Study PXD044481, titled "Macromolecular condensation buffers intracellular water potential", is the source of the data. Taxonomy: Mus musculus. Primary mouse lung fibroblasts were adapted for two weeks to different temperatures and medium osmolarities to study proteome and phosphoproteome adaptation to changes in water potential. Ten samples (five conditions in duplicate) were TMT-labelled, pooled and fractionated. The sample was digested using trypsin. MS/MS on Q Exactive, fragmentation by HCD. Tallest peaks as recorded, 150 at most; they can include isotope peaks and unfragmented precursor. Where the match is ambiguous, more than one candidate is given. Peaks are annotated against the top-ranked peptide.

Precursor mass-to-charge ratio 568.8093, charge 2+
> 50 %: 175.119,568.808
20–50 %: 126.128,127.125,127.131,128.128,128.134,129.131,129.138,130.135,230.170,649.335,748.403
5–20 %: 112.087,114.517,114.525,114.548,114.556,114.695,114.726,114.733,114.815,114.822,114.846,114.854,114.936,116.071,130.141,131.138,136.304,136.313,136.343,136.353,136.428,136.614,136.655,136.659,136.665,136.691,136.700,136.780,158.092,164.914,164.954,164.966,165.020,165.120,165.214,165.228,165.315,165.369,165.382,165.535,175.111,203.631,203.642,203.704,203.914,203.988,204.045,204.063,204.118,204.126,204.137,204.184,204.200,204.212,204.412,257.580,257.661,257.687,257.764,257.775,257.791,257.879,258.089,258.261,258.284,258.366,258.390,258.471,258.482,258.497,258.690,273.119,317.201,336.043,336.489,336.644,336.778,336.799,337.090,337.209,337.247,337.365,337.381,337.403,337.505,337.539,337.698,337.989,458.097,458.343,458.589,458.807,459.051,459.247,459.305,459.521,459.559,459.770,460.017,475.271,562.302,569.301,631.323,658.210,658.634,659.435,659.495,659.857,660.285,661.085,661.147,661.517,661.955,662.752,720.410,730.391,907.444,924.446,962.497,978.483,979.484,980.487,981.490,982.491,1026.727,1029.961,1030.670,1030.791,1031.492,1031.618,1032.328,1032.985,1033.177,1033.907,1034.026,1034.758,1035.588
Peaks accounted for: 568.81 prec^2+, 175.12 y1, 128.13 reporter ion, 129.13 reporter ion, 130.14 reporter ion, 127.13 reporter ion, 129.14 reporter ion, 127.13 reporter ion, 126.13 reporter ion, 649.34 b5, 128.13 reporter ion, 748.40 b6, 230.17 whole tag, 962.50 b8, 158.09 y1-NH3, 112.09 immonium R-NH3, 631.32 b5-H2O, 130.14 reporter ion, 273.12 y2-NH3, 131.14 reporter ion, 562.30 b4, 720.41 a6, 730.39 b6-H2O, 317.20 b1, 475.27 b3
Peptide matches:
1. [TMT6plex]-SASSSVVDR	fairly high
Molecular formula: C43[13C]4H82N13[15N]O18; Protein match: Tyrosine-protein phosphatase non-receptor type 12 (Ptpn12, P35831); Organism: Mus musculus